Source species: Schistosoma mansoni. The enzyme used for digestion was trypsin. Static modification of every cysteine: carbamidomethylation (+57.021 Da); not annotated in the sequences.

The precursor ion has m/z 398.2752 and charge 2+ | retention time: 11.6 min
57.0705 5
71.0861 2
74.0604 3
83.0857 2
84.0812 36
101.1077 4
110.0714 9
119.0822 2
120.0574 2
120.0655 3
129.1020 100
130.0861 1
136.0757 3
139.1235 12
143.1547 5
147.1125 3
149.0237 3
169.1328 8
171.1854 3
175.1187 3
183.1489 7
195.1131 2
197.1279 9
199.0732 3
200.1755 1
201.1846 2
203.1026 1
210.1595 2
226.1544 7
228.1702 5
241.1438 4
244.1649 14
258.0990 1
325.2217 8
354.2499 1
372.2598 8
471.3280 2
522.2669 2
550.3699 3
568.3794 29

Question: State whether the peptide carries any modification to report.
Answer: No modifications to list.

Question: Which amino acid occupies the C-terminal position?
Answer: K = lysine.

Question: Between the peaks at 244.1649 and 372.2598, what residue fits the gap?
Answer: The observed gap, 128.0949, agrees with the residue mass of lysine (K), 128.0950.

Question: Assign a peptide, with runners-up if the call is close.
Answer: KVPVKPK
Conf.: 99%

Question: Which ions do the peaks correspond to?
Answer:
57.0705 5 none
71.0861 2 none
74.0604 3 none
83.0857 2 none
84.0812 36 imm. K-NH3
101.1077 4 a(1)
110.0714 9 none
119.0822 2 none
120.0574 2 none
120.0655 3 none
129.1020 100 y(1)-H2O
130.0861 1 y(1)-NH3
136.0757 3 none
139.1235 12 none
143.1547 5 none
147.1125 3 y(1)
149.0237 3 none
169.1328 8 none
171.1854 3 none
175.1187 3 none
183.1489 7 none
195.1131 2 none
197.1279 9 none
199.0732 3 none
200.1755 1 a(2)
201.1846 2 none
203.1026 1 none
210.1595 2 b(2)-H2O
226.1544 7 y(2)-H2O
228.1702 5 b(2)
241.1438 4 none
244.1649 14 y(2)
258.0990 1 none
325.2217 8 b(3)
354.2499 1 y(3)-H2O
372.2598 8 y(3)
471.3280 2 y(4)
522.2669 2 none
550.3699 3 none
568.3794 29 y(5)